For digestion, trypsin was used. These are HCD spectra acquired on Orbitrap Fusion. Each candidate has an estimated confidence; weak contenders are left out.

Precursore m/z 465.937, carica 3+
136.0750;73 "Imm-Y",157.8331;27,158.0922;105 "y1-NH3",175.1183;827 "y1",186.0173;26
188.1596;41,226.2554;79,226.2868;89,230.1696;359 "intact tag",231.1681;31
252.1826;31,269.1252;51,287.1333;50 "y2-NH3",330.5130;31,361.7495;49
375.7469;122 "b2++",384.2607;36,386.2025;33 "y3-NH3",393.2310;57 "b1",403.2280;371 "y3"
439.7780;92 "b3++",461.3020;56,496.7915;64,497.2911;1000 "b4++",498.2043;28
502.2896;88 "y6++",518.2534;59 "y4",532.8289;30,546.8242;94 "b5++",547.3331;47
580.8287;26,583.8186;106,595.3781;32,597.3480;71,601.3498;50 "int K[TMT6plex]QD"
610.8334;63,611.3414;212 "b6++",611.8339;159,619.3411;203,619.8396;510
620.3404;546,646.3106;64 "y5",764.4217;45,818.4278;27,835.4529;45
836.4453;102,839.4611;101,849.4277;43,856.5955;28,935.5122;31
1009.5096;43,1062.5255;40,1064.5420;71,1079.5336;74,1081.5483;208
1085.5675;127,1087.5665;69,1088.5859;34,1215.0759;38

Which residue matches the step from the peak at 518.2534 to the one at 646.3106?
Here the gap is 128.0572, a match for glutamine (Q) with its residue mass of 128.0586.

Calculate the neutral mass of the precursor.
Computed: 1394.789 Da. Method: (m/z − 1.00728) × 3.

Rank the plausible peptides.
- [TMT6plex]-YK[TMT6plex]QDVER | 99%

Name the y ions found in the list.
y1, y3, y4, y5 and y6.